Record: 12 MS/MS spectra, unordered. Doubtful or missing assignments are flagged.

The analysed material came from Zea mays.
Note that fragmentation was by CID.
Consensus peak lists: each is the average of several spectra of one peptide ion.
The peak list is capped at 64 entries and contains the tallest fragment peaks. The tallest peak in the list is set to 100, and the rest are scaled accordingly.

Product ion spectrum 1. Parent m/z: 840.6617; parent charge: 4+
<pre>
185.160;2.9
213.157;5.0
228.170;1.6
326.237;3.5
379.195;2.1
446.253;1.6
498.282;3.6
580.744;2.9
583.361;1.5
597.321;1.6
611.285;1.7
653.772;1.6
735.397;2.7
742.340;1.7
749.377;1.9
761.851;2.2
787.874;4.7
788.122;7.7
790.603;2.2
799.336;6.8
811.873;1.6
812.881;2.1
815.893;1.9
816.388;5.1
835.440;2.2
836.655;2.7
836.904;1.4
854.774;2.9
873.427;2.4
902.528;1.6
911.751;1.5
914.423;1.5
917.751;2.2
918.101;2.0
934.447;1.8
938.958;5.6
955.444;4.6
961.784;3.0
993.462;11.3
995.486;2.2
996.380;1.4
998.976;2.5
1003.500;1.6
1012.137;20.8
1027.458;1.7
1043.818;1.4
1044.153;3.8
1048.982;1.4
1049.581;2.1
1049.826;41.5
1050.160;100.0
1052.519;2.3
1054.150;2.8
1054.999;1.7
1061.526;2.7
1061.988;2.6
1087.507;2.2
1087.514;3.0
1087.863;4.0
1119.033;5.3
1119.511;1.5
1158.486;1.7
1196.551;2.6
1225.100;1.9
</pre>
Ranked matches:
- VIIGDIM(ox)IDHSGPMLETHLLMDIGMMTMTK 0.45
- VIIGDIMIDHSGPM(ox)LETHLLMDIGMMTMTK 0.40
- another sequence or form 0.15
The fragments leave the site open.
Interpreted peaks for the leading candidate: y3 = 379.195, y5 = 611.285, y6 = 742.340, y7 = 799.336, y9 = 1027.458, y10 = 1158.486, y14++ = 811.873, y20++ = 1119.033, y27+++ = 1012.137, y28+++ = 1049.826, y29+++ = 1087.514, y29++++ = 815.893, b2 = 213.157, b3 = 326.237, b5 = 498.282, b24+++ = 873.427, a2 = 185.160, y28+++ isotope = 1050.160, y29+++ isotope = 1087.863

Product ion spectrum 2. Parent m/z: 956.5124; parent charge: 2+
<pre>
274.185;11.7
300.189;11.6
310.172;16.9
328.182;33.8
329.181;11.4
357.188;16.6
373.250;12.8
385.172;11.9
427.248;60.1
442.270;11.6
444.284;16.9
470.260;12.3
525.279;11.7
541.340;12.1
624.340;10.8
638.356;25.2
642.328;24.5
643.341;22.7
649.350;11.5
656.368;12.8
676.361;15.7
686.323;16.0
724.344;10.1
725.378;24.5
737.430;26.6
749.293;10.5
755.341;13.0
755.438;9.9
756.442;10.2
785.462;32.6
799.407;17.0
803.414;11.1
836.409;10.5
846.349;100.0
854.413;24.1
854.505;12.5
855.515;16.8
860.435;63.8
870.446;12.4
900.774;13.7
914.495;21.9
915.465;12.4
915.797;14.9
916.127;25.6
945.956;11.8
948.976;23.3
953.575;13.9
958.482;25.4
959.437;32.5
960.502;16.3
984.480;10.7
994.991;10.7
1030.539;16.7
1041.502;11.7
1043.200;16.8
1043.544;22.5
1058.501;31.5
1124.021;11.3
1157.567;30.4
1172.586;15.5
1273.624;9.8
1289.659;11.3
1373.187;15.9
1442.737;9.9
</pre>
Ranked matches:
- WVALVSVVVLPSNEDER 0.98
Modified residues: none
Interpreted peaks: y6 = 749.293, y7 = 846.349, y8 = 959.437, y9 = 1058.501, y10 = 1157.567, y13 = 1442.737, b3 = 357.188, b6 = 656.368, b7 = 755.438, b8 = 854.505, b9 = 953.575, b6-H2O = 638.356, b7-H2O = 737.430, internal-LVS = 300.189

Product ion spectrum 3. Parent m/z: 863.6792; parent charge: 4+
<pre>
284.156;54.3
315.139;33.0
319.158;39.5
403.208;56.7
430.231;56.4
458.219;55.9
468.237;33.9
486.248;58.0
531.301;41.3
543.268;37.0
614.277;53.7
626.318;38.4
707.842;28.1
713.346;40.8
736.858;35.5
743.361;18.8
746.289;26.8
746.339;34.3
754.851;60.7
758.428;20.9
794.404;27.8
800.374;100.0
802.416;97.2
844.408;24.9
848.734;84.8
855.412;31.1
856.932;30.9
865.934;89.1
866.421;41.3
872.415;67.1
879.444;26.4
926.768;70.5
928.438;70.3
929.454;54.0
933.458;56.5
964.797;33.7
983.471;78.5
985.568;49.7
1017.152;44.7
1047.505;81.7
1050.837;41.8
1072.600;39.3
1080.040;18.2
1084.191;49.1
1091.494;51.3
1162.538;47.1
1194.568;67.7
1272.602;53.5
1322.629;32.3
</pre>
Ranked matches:
- TTVTTGIYAPPDHDHIALALAMAYQSVTDHNK 0.90
Modified residues: none
Interpreted peaks: y5 = 614.277, y6 = 713.346, y7 = 800.374, y8 = 928.438, y9 = 1091.494, y10 = 1162.538, y23++ = 1272.602, y23+++ = 848.734, y24+++ = 872.415, y25+++ = 926.768, y27+++ = 983.471, y28+++ = 1017.152, y29+++ = 1050.837, b4 = 403.208, b21++ = 1080.040, b3-H2O = 284.156, b5-H2O = 486.248, b6-H2O = 543.268, y8 isotope = 929.454

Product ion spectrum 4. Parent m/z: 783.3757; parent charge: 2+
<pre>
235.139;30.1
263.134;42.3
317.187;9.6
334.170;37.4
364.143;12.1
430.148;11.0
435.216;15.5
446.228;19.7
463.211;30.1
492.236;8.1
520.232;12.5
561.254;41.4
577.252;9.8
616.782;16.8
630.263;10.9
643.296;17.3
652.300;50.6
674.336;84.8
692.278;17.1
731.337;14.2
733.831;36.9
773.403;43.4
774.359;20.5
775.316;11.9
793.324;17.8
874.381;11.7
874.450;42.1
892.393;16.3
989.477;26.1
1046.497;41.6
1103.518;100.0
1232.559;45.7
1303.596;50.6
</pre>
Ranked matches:
- VYAEGGDTVLDEAAR 0.99
Modified residues: none
Interpreted peaks: y3 = 317.187, y4 = 446.228, y5 = 561.254, y6 = 674.336, y7 = 773.403, y8 = 874.450, y9 = 989.477, y10 = 1046.497, y11 = 1103.518, y12 = 1232.559, y12++ = 616.782, y13 = 1303.596, y13++ = 652.300, y14++ = 733.831, b2 = 263.134, b3 = 334.170, b4 = 463.211, b5 = 520.232, b6 = 577.252, b7 = 692.278, b8 = 793.324, b9 = 892.393, y13-H2O++ = 643.296, b8-H2O = 775.316, b9-H2O = 874.381, a2 = 235.139, a4 = 435.216, a5 = 492.236, p-H2O++ = 774.359, internal-YAE = 364.143

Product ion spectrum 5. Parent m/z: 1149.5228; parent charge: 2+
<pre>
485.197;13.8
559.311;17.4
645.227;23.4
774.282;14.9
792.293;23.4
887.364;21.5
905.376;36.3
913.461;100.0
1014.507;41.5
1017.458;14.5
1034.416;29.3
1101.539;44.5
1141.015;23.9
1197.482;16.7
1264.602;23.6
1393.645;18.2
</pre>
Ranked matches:
- TYGYC(cam)FIEYSTPQEAELAR 0.99
Modified residues: carbamidomethylation on C5
Interpreted peaks: y5 = 559.311, y8 = 913.461, y9 = 1014.507, y10 = 1101.539, y11 = 1264.602, y12 = 1393.645, y17++ = 1017.458, b4 = 485.197, b5 = 645.227, b6 = 792.293, b7 = 905.376, b8 = 1034.416, b9 = 1197.482, b6-H2O = 774.282, b7-H2O = 887.364

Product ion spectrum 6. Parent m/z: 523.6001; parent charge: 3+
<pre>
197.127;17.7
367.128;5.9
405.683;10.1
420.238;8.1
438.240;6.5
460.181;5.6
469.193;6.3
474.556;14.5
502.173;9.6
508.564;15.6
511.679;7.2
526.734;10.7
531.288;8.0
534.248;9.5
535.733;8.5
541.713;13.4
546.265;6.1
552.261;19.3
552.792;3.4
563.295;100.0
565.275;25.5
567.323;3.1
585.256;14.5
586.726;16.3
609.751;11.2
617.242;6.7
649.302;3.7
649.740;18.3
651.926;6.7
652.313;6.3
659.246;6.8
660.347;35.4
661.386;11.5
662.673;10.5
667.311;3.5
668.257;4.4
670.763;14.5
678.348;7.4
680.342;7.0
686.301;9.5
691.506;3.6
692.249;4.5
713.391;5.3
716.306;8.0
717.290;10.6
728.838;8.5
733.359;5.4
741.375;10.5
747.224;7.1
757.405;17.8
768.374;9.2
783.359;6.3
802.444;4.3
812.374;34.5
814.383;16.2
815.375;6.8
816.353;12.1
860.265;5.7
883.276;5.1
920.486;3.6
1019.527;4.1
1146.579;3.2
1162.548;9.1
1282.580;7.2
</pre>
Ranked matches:
- VPPEEPYPPPGHPR 0.99
Modified residues: none
Interpreted peaks: y5 = 563.295, y6 = 660.347, y7 = 757.405, y8 = 920.486, y10 = 1146.579, b2 = 197.127, b5 = 552.261, b6 = 649.302, b7 = 812.374, y5-NH3 = 546.265, y10-NH3++ = 565.275, b5-H2O = 534.248

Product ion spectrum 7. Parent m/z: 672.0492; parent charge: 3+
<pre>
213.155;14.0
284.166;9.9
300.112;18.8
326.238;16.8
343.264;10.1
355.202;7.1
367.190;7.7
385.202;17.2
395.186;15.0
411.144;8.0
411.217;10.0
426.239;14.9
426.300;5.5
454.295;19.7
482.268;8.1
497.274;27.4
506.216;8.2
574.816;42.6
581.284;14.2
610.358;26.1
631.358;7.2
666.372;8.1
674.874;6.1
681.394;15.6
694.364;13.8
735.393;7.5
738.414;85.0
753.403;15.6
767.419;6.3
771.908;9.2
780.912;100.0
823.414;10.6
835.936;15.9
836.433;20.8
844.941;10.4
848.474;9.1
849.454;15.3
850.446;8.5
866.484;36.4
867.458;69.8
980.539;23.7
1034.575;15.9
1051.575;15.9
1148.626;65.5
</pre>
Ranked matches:
- VLLQPDSLPALEGALAAAHK 0.99
Modified residues: none
Interpreted peaks: y2 = 284.166, y3 = 355.202, y4 = 426.239, y5 = 497.274, y6 = 610.358, y7 = 681.394, y8 = 738.414, y9 = 867.458, y10 = 980.539, y11 = 1051.575, y12 = 1148.626, y12++ = 574.816, y13++ = 631.358, y14++ = 674.874, y16++ = 780.912, y17++ = 844.941, b2 = 213.155, b3 = 326.238, b4 = 454.295, b6 = 666.372, b7 = 753.403, b8 = 866.484, b10 = 1034.575, y16-H2O++ = 771.908, y17-H2O++ = 835.936, y17-NH3++ = 836.433, b7-H2O = 735.393, b8-H2O = 848.474, b8-NH3 = 849.454, a4 = 426.300, internal-PDS = 300.112, internal-PALE = 411.217, internal-PDSLPA = 581.284, b8-NH3 isotope = 850.446

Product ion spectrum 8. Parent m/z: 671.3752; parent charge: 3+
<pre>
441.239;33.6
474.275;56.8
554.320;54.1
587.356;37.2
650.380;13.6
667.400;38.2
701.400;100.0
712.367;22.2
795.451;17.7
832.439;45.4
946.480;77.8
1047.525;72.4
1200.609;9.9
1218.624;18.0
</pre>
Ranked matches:
- VVNQILQGLTNMNLWLR 0.99
Modified residues: none
Interpreted peaks: y3 = 474.275, y4 = 587.356, y5 = 701.400, y6 = 832.439, y7 = 946.480, y8 = 1047.525, b4 = 441.239, b5 = 554.320, b6 = 667.400, b7 = 795.451, y10-NH3 = 1200.609, b6-NH3 = 650.380

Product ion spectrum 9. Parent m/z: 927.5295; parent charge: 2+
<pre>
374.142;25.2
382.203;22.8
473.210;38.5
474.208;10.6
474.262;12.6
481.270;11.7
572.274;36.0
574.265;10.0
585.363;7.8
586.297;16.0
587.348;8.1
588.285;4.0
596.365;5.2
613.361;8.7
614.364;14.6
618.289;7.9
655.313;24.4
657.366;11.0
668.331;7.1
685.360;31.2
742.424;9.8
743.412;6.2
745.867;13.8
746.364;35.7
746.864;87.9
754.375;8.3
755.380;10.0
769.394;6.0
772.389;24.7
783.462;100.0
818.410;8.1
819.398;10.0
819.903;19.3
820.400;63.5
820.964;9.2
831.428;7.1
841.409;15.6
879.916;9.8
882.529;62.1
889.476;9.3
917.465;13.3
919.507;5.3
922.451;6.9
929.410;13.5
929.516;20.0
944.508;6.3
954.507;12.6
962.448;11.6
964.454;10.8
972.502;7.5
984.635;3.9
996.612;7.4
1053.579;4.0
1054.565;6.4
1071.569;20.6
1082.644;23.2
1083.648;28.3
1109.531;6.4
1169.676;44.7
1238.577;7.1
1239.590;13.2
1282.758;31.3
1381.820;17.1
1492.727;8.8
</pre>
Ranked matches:
- VNC(cam)VVLSSIVPVIGELR 0.99
Modified residues: carbamidomethylation on C3
Interpreted peaks: y4 = 474.262, y5 = 587.348, y7 = 783.462, y8 = 882.529, y10 = 1082.644, y11 = 1169.676, y12 = 1282.758, y13 = 1381.820, y15++ = 820.964, b3 = 374.142, b4 = 473.210, b5 = 572.274, b6 = 685.360, b7 = 772.389, b9 = 972.502, b10 = 1071.569, b6-NH3 = 668.331, b7-H2O = 754.375, b8-H2O = 841.409, b9-H2O = 954.507, a6 = 657.366, a9 = 944.508, b4 isotope = 474.208, y10 isotope = 1083.648

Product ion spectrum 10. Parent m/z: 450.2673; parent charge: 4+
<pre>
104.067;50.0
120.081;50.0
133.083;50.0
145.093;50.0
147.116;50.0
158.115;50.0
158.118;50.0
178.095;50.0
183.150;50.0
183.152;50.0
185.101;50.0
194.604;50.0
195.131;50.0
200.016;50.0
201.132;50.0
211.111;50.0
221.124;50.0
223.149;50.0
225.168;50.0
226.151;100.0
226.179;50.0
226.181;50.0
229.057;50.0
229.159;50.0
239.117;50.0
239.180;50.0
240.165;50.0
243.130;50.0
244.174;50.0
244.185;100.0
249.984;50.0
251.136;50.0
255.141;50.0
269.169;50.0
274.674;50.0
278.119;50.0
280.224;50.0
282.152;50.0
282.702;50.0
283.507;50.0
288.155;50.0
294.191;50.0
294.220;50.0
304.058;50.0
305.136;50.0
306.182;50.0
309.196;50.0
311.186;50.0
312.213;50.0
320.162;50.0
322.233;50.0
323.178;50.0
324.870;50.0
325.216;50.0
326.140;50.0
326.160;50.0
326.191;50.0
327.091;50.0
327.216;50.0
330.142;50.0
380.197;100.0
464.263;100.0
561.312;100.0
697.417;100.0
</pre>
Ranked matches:
- VGPITPLPDLVTIHTPK 0.60
- another sequence or form 0.40
Interpreted peaks: y1 = 147.116, y2 = 244.174, y4-H2O = 464.263, a3 = 226.151

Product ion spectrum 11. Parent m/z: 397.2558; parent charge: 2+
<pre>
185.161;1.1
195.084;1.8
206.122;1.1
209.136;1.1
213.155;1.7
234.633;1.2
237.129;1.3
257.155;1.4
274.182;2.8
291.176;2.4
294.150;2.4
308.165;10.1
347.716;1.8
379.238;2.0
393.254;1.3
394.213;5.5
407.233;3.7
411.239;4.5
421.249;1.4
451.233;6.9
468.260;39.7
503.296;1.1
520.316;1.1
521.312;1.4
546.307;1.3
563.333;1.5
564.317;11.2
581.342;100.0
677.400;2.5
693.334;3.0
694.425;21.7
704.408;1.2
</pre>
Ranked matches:
- VILGHVR 0.99
Modified residues: none
Interpreted peaks: y2 = 274.182, y3 = 411.239, y4 = 468.260, y4++ = 234.633, y5 = 581.342, y5++ = 291.176, y6 = 694.425, y6++ = 347.716, b2 = 213.155, b5 = 520.316, y2-NH3 = 257.155, y3-NH3 = 394.213, y4-NH3 = 451.233, y5-NH3 = 564.317, y6-NH3 = 677.400, a2 = 185.161, internal-GH = 195.084, internal-HV-CO = 209.136, internal-HV = 237.129, internal-GHV = 294.150, internal-LGH = 308.165, internal-LGHV = 407.233, internal-ILGH = 421.249

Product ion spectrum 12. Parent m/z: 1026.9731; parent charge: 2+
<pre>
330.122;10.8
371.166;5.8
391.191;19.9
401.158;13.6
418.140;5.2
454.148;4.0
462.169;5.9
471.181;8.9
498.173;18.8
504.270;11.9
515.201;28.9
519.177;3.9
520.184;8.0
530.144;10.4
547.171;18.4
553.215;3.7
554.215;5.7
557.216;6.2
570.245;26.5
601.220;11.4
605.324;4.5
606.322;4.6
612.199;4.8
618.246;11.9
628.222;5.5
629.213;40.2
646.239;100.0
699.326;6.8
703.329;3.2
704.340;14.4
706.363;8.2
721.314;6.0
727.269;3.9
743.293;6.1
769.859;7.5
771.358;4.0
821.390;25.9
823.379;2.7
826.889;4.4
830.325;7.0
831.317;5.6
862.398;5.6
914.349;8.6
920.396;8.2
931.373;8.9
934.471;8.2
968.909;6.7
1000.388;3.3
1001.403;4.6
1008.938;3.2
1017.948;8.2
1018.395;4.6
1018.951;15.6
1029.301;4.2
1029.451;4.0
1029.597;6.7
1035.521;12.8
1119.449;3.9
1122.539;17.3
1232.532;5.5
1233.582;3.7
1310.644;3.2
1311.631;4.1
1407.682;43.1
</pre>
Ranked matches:
- VDDANMPSTSTIDTTITDR 0.99
Modified residues: none
Interpreted peaks: y3 = 391.191, y4 = 504.270, y5 = 605.324, y6 = 706.363, y7 = 821.390, y8 = 934.471, y9 = 1035.521, y10 = 1122.539, y12 = 1310.644, y13 = 1407.682, y13++ = 704.340, y14++ = 769.859, y15++ = 826.889, y16++ = 862.398, b3 = 330.122, b4 = 401.158, b5 = 515.201, b6 = 646.239, b7 = 743.293, b8 = 830.325, b9 = 931.373, b10 = 1018.395, b11 = 1119.449, b12 = 1232.532, y18-NH3++ = 968.909, b5-NH3 = 498.173, b6-H2O = 628.222, b6-NH3 = 629.213, b9-NH3 = 914.349, b10-H2O = 1000.388, a6 = 618.246, p-H2O++ = 1017.948, b8 isotope = 831.317, y12 isotope = 1311.631